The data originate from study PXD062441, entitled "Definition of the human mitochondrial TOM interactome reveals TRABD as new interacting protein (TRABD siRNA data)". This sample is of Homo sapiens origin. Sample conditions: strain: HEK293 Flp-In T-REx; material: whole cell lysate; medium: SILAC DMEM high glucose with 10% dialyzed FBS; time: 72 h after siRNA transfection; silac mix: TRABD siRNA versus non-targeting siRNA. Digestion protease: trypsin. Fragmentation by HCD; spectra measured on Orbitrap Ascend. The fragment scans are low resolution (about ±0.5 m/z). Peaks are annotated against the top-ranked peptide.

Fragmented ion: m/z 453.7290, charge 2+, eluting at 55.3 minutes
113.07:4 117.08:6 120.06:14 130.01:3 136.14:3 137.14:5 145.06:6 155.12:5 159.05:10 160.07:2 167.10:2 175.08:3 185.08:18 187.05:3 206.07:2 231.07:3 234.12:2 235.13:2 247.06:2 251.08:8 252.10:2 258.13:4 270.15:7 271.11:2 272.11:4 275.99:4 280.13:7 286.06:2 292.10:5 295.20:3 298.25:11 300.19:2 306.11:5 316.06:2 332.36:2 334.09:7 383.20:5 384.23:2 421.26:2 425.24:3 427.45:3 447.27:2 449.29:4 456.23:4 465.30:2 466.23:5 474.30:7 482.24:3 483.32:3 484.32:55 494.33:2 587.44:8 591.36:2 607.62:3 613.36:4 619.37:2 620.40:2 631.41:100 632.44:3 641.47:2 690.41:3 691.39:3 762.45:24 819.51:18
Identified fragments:
185.08: y1 +R[+10.0083]
298.25: y2 +L
484.32: y3 +W
631.41: y4 +F
762.45: y5 +M
819.51: y6 +G
145.06: b2 +SG
258.13: b3-H2O
591.36: b5-H2O
117.08: a2
120.06: imm(F)
159.05: imm(W)
632.44: y4 M+1
Candidate: SGMFWLR[+10.0083] (99%)
Calculated mass: 905.4457 Da | Error: -2.5 ppm | Share of listed intensity explained: 60% | Bonds covered: 6 of 6 | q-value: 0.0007 | From protein: Cytochrome b-c1 complex subunit 1, mitochondrial (UQCRC1, P31930) | Protein positions: 473-479 | Taxon: Homo sapiens